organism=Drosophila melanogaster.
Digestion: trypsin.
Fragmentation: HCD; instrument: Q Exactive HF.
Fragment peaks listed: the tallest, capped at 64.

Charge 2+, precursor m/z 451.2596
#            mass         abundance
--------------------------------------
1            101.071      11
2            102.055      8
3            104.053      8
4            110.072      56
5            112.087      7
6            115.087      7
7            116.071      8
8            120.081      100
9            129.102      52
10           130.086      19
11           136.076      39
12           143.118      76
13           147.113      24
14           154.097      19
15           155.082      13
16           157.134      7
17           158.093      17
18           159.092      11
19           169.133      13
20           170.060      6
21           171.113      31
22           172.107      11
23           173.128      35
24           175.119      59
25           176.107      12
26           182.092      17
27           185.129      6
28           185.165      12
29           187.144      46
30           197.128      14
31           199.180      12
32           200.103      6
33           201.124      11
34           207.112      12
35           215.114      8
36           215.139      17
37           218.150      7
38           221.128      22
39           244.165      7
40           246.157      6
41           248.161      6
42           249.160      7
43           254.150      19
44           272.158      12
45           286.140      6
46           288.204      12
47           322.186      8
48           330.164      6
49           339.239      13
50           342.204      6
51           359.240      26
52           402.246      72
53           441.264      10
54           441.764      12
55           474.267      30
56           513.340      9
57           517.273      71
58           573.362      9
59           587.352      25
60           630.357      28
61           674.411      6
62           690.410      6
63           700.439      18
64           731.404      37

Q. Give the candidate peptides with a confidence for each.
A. {"GLTLN(deam)GLGR": "99%"}

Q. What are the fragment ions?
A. {"112.087": "immonium R-NH3", "143.118": "a(2)", "158.093": "y(1)-NH3", "171.113": "b(2)", "175.119": "y(1)", "215.114": "y(2)-NH3", "244.165": "a(3)", "254.150": "b(3)-H2O", "272.158": "b(3)", "286.140": "LN(deam)G internal", "330.164": "TLN(deam) internal", "402.246": "y(4)", "517.273": "y(5)", "630.357": "y(6)", "731.404": "y(7)"}

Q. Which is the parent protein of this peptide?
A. N(Alpha)-acetyltransferase 15/16, isoform A (Naa15-16, Q9VWI2), residues 54 to 62.

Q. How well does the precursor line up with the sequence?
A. Using the theoretical m/z of 451.2587, one obtains an error of +2.0 ppm.